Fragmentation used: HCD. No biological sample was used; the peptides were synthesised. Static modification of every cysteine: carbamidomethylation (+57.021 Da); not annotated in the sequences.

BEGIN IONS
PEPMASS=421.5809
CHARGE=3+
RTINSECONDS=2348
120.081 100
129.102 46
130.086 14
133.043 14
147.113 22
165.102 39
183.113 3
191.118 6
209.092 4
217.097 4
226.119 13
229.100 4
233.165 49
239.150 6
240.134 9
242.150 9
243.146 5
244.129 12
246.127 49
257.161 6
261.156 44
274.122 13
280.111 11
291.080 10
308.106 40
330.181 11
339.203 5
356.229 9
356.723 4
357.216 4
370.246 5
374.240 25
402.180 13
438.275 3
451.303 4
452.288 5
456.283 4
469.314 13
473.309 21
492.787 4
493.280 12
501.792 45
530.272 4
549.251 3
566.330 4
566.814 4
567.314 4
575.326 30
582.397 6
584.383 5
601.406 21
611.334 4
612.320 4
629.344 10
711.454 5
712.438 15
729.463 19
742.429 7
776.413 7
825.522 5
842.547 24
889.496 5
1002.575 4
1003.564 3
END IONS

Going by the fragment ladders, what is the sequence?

The precursor, m/z 421.5809 with charge state 3+, has neutral mass 1261.721 Da.

From the C-terminus, the y series, with water plus one proton (19.018) as its origin:
y1 147.113: +128.095 = K
y3 374.240: +227.127 = a gap that may be A + R, or L/I + N, or Q + V (this step gives no order)
y4 473.309: +99.069 = V
y5 601.406: +128.097 = K
y6 729.463: +128.057 = Q
y7 842.547: +113.084 = L/I
From the final y ion to the full peptide (MH+): 420.18 = an unread stretch

b series, N-terminal residue first, counted from a proton (1.007):
b2 261.156: +260.149 = a gap that may be F + L/I (this step gives no order)
b(n) 889.496: +628.340 = an unread stretch
b(n) 1002.575: +113.079 = L/I
Last b ion to MH+ minus water: 242.14 = a gap that may be E + L/I, or K + N (this step gives no order)

Between the cleavages of b 261.156 and y 842.547, by the precursor mass: 160.03 = C(+57.02)
Between the cleavages of b 1002.575 and y 147.113, by the precursor mass: 114.05 = N

Reading, N- to C-terminus: [260.149]CLQKVLNK (unresolved stretches are given as masses). L stands for leucine or isoleucine, which have the same mass.

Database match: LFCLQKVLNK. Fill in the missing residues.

260.149 = LF (calculated 260.152)
Total: 1261.722 Da calculated, 1261.721 Da from the precursor.

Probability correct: 99%
Peak annotations: 120.081 [imm. F], 129.102 [y1-H2O+], 130.086 [y1-NH3+], 133.043 [imm. C(cam)], 147.113 [y1+], 233.165 [a2+], 242.150 [internal LQ], 243.146 [y2-H2O+], 244.129 [y2-NH3+], 246.127 [internal CL-CO], 257.161 [internal QK], 261.156 [b2+], 274.122 [internal CL], 280.111 [internal FC-CO], 308.106 [internal FC], 356.229 [y3-H2O+], 356.723 [y6-NH3++], 357.216 [y3-NH3+], 370.246 [internal LQK], 374.240 [y3+], 402.180 [internal CLQ], 456.283 [y4-NH3+], 469.314 [internal LQKV], 473.309 [y4+], 492.787 [b8-H2O++], 493.280 [b8-NH3++], 501.792 [b8++], 530.272 [internal CLQK], 549.251 [internal FCLQ], 566.814 [y9-NH3++], 567.314 [y9-NH3++ 13C], 575.326 [y9++], 601.406 [y5+], 712.438 [y6-NH3+], 729.463 [y6+], 825.522 [y7-NH3+], 842.547 [y7+], 889.496 [b7+], 1002.575 [b8+]